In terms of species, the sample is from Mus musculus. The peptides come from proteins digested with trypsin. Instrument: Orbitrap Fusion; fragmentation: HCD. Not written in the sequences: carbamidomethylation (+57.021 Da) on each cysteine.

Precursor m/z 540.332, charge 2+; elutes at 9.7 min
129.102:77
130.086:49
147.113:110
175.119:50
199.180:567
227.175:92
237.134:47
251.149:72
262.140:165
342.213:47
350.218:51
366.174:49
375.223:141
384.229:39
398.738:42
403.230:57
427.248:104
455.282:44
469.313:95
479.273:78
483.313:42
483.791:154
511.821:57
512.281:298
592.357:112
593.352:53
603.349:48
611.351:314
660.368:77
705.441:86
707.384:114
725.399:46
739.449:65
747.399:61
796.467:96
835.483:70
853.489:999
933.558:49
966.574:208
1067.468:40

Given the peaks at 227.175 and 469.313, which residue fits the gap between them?
Between the peaks lies a gap of 242.138, matching lysine (K) with a diglycine remnant of ubiquitin, for which the residue mass is 242.138.

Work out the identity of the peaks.
y1 147.113; y2 262.140; y3 375.223; y4 512.281; y5 611.351; y6 853.489; y6²⁺ 427.248; y7 966.574; y7²⁺ 483.791; b2 227.175; b3 469.313; b5 705.441; b7 933.558; y1-H2O 129.102; y1-NH3 130.086; y6-H2O 835.483; a2 199.180; VH internal 237.134; HL internal 251.149; K(+114.04)V internal 342.213; VHL internal 350.218; K(+114.04)VH internal 479.273; IK(+114.04)VH internal 592.357

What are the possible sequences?
1. LIK(+114.04)VHLDK (0.99)

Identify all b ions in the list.
b2, b3, b5 and b7.

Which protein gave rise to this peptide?
Small ribosomal subunit protein eS7 (Rps7, P62082), residues 153 to 160.

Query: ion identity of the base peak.
At m/z 853.489: y6, corresponding to the last 6 residues (KVHLDK), charge 1+.

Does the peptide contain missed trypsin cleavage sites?
No missed sites.